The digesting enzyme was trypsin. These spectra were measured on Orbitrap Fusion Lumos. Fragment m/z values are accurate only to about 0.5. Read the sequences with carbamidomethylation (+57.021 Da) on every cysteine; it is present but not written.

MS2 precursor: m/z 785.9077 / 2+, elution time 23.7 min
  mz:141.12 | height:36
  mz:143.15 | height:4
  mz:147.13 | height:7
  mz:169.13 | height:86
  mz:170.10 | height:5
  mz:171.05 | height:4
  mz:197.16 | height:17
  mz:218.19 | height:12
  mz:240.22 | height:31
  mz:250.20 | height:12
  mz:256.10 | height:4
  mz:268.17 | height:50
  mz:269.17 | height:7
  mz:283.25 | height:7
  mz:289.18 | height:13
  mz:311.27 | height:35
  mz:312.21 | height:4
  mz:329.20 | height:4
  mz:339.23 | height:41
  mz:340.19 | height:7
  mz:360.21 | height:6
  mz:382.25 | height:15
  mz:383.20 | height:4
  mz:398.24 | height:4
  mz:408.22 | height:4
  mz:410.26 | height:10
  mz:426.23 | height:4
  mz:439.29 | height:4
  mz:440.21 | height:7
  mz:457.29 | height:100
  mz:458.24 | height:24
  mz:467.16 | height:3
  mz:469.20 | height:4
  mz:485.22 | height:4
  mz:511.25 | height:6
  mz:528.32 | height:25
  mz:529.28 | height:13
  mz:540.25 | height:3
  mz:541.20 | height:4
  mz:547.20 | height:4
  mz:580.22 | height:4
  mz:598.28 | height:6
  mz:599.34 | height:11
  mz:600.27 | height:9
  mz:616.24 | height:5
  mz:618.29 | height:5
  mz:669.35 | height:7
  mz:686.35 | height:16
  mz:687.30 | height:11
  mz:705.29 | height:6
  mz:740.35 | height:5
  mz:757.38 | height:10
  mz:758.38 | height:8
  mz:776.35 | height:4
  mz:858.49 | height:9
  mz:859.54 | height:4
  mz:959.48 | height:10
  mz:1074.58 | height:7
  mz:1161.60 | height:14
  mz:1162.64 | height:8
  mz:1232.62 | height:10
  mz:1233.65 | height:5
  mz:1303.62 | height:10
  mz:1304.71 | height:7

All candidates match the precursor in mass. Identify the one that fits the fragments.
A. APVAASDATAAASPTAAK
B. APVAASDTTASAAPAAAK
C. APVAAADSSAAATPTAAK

The answer is B.

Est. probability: 0.99
Peak labels: 147.13: y1; 218.19: y2; 289.18: y3; 360.21: y4; 457.29: y5; 528.32: y6; 599.34: y7; 686.35: y8; 757.38: y9; 858.49: y10; 959.48: y11; 1074.58: y12; 1161.60: y13; 1232.62: y14; 1303.62: y15; 169.13: b2; 268.17: b3; 339.23: b4; 410.26: b5; 439.29: y5-H2O; 440.21: y5-NH3; 511.25: y6-NH3; 669.35: y8-NH3; 740.35: y9-NH3; 250.20: b3-H2O; 141.12: a2; 240.22: a3; 311.27: a4; 382.25: a5; 469.20: a6; 458.24: y5 isotope; 859.54: y10 isotope; 1162.64: y13 isotope; 1233.65: y14 isotope; 1304.71: y15 isotope